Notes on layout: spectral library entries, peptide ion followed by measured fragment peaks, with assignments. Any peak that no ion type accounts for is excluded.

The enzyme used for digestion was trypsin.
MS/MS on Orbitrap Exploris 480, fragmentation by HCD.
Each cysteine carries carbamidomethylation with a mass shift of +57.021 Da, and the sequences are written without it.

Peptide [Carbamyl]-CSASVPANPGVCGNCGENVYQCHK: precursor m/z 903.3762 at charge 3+
133.044 36 Imm-C(cam)
169.098 23 int PA
176.050 45 a1
204.045 90 b1
273.066 46 b2-H2O
283.142 54 int PAN
284.173 14 y2
291.078 23 b2
344.104 49 b3-H2O
362.115 26 b3
431.137 73 b4-H2O
437.216 13 int PANPG
444.203 21 y3
449.146 12 b4
530.206 24 b5-H2O
536.284 22 int PANPGV
572.265 14 y4
735.329 29 y5
931.385 19 y16-NH3++
939.894 100 y16++
948.440 17 y7
996.910 13 y17++
1072.452 15 y19-NH3++
1080.960 50 y19++
1081.462 76 y19++ isotope
1134.505 19 y9
1465.602 19 y12
1625.630 35 y13
1878.778 28 y16
Chance of being right: 90%

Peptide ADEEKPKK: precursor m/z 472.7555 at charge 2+
129.103 100 y1-H2O
130.087 33 y1-NH3
147.114 45 y1
159.078 40 a2
187.073 61 b2
217.083 9 int DE-CO
226.156 55 int KP
240.136 16 int EK-H2O
245.078 15 int DE
258.146 5 int EK
259.094 8 int EE
275.209 10 y2
306.199 4 y5-H2O++
316.116 16 b3
354.252 17 y3-H2O
370.721 38 y6-H2O++
372.263 70 y3
374.122 7 int DEE
379.726 10 y6++
428.235 8 y7-H2O++
437.240 50 y7++
445.159 11 b4
463.753 11 parent-H2O++
482.348 6 y4-H2O
500.358 26 y4
611.391 10 y5-H2O
629.402 28 y5
740.436 18 y6-H2O
758.446 44 y6
798.405 7 b7
855.461 6 y7-H2O
873.473 30 y7
Chance of being right: 99%

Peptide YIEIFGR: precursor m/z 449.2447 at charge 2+
120.082 8 Imm-F
136.077 100 Imm-Y
175.120 9 y1
215.116 7 y2-NH3
215.141 5 int IE-CO
232.143 5 y2
243.135 5 int IE
249.161 61 a2
277.156 10 b2
362.184 10 y3-NH3
379.212 12 y3
492.296 24 y4
603.327 12 y5-H2O
621.339 92 y5
734.425 19 y6
Chance of being right: 99%

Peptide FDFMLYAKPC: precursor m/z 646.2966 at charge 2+
120.082 100 Imm-F
136.077 5 Imm-Y
179.050 8 y1
200.141 29 int AK
217.138 6 int ML-CO
226.156 4 int KP
235.109 18 a2
245.134 8 int ML
251.123 10 int FM-CO
263.104 53 b2
276.103 73 y2
277.156 6 int LY
279.119 11 int FM
348.195 8 int LYA
363.206 6 int YAK
392.203 4 int FML
394.147 6 int DFM
404.198 16 y3
408.199 5 int MLY
410.174 29 b3
475.237 7 y4
476.289 3 int LYAK
479.239 5 int MLYA
638.302 20 y5
751.386 16 y6
882.426 4 y7
Chance of being right: 99%